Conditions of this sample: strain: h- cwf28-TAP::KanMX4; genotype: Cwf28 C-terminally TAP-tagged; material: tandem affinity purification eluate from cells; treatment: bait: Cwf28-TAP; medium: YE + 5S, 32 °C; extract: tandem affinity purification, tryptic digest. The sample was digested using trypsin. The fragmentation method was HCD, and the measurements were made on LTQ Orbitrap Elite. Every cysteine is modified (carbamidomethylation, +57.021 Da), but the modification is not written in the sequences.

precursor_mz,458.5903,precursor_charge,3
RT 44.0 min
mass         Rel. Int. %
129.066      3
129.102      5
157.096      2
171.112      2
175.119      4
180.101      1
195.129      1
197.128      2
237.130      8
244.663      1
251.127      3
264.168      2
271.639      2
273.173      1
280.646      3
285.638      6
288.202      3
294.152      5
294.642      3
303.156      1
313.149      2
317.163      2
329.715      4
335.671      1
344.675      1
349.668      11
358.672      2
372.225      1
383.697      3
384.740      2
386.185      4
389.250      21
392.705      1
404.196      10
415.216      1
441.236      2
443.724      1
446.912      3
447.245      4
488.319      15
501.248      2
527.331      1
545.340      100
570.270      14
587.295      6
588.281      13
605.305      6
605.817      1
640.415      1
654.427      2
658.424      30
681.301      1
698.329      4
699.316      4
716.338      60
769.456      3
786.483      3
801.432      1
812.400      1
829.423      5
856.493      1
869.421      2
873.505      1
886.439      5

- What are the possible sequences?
  KGMSPSQIGVTLR
Assignment confidence: confident
Could also be: none

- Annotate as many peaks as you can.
  175.12 = y1, 288.20 = y2, 389.25 = y3, 195.13 = y3++, 488.32 = y4, 244.66 = y4++, 545.34 = y5, 273.17 = y5++, 658.42 = y6, 329.72 = y6++, 786.48 = y7, 873.51 = y8, 317.16 = b3, 404.20 = b4, 501.25 = b5, 251.13 = b5++, 588.28 = b6, 294.64 = b6++, 716.34 = b7, 358.67 = b7++, 829.42 = b8, 415.22 = b8++, 886.44 = b9, 443.72 = b9++, 372.23 = y3-NH3, 527.33 = y5-H2O, 264.17 = y5-H2O++, 640.42 = y6-H2O, 769.46 = y7-NH3, 384.74 = y7-H2O++, 856.49 = y8-NH3, 386.19 = b4-H2O, 570.27 = b6-H2O, 285.64 = b6-H2O++, 698.33 = b7-H2O, 699.32 = b7-NH3, 349.67 = b7-H2O++, 812.40 = b8-NH3, 869.42 = b9-NH3, 801.43 = a8, 129.10 = int(GV-CO), 157.10 = int(GV), 171.11 = int(IG), 313.15 = int(PSQ)

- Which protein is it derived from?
  Small ribosomal subunit protein uS15 (rps13, P28189), residues 43 to 55.